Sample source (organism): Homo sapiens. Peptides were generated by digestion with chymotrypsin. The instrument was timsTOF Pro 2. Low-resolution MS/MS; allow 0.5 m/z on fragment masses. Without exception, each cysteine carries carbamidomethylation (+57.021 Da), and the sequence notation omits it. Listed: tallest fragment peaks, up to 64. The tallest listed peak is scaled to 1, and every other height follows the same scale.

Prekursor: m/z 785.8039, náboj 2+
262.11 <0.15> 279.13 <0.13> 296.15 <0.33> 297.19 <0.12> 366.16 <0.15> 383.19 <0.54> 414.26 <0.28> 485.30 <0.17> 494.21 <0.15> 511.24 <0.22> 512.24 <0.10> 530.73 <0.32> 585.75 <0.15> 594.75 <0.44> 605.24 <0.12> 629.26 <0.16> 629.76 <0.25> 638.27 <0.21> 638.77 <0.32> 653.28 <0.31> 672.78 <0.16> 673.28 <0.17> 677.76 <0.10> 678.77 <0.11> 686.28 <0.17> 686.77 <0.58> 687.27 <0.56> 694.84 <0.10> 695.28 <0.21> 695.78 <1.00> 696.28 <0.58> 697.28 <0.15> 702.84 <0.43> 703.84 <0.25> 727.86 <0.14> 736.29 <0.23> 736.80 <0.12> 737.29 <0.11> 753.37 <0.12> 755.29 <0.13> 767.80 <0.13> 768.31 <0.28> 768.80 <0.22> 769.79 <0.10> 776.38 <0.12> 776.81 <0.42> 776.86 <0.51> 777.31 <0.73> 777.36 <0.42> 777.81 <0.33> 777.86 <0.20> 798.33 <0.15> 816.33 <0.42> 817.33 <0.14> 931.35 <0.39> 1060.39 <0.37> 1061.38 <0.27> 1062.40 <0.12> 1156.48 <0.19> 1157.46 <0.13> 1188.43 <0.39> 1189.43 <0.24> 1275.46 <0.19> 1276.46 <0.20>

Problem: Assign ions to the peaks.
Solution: 296.15 -> y2 | 383.19 -> y3 | 511.24 -> y4 | 755.29 -> y6 | 1062.40 -> y9 | 653.28 -> b6 | 816.33 -> b7 | 931.35 -> b8 | 1060.39 -> b9 | 530.73 -> b9++ | 1188.43 -> b10 | 594.75 -> b10++ | 1275.46 -> b11 | 638.27 -> b11++ | 695.28 -> b12++ | 279.13 -> y2-NH3 | 366.16 -> y3-NH3 | 494.21 -> y4-NH3 | 798.33 -> b7-H2O | 776.86 -> precursor-H2O++ | 512.24 -> y4 iso1 | 817.33 -> b7 iso1 | 1061.38 -> b9 iso1 | 1189.43 -> b10 iso1

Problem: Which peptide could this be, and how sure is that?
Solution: DQHQGSYDEQSNY
How sure: very high
Competing matches: none